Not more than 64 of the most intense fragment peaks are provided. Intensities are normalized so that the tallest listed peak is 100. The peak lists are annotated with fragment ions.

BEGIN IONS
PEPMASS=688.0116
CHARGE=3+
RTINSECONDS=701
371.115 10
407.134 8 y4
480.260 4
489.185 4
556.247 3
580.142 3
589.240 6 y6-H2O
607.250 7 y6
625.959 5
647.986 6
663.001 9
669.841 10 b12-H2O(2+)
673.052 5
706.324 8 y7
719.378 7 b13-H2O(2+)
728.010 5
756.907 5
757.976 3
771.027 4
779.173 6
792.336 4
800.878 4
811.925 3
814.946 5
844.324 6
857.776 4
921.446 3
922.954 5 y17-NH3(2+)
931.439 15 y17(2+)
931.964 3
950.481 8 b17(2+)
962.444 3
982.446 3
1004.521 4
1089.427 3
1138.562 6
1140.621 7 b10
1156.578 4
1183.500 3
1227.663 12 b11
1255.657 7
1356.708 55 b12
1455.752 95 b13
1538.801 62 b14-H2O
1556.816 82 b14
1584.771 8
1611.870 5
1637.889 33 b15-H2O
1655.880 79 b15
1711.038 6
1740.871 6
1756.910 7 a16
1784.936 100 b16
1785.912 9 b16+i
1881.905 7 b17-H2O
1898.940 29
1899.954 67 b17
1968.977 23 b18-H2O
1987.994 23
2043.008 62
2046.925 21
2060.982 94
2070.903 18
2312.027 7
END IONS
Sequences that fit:
1. TVPKKREDSVSEVTVEDSG (confidence 99%)
Molecular formula: C85H144N24O35
Precursor mass error: -4.7 ppm
Matched intensity: 63%
Bonds covered: 9 of 18
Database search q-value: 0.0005
Measured neutral mass: 2061.013 Da
Residues the ladder does not order: T1-V2, P3-V10, S18-G19

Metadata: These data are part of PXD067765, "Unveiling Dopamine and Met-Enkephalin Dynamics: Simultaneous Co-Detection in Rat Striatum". Taxon: Rattus norvegicus. The sample: material: striatal slice releasate; extract: C18 microbead capture. Was there a digestion step? No, the peptides were measured without protease treatment. Recorded on timsTOF Pro 2.